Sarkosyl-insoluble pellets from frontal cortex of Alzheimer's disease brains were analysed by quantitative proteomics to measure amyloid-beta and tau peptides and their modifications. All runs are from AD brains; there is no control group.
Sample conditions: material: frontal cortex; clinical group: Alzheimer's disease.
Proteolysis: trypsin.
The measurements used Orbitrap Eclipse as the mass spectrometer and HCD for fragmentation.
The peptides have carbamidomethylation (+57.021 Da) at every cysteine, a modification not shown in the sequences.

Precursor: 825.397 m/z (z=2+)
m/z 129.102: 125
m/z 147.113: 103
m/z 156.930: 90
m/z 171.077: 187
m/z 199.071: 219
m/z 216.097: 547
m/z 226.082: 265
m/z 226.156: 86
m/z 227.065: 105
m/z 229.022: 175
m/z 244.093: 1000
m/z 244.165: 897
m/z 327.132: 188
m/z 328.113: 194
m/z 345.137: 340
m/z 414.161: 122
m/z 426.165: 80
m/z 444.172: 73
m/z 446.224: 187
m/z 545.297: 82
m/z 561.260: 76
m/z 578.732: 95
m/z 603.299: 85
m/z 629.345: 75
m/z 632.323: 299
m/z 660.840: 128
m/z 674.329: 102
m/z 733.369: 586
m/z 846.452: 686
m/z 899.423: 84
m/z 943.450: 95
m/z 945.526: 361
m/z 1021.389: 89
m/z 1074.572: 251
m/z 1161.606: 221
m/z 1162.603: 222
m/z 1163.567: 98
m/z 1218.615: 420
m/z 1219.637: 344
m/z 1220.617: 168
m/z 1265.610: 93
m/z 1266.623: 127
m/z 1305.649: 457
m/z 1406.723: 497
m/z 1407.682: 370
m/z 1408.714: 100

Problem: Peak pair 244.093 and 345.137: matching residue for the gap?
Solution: A difference of 101.044 is observed; it matches threonine (T), residue mass 101.048.

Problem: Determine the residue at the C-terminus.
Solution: K = lysine.

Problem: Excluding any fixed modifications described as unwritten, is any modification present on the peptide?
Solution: The answer is no.

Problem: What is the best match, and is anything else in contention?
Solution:
  NETSGSEVLTSVSDPK	confident, 99%

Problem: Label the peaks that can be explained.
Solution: y1-H2O at 129.102, y1 at 147.113, a2 at 216.097, b2-H2O at 226.082, y2-H2O at 226.156, b2-NH3 at 227.065, b2 at 244.093, y2 at 244.165, b3-H2O at 327.132, b3-NH3 at 328.113, b3 at 345.137, b4-H2O at 414.161, y4 at 446.224, y5 at 545.297, y6 at 632.323, y7 at 733.369, y8 at 846.452, b9-H2O at 899.423, y9 at 945.526, y10 at 1074.572, y11 at 1161.606, y11 M+1 at 1162.603, y12 at 1218.615, y13 at 1305.649, y14 at 1406.723

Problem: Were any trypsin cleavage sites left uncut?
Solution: Missed sites: 0.

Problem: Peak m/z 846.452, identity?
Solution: The ion y8 gives the peak at m/z 846.452; it corresponds to the last 8 residues (LTSVSDPK), charge 1+.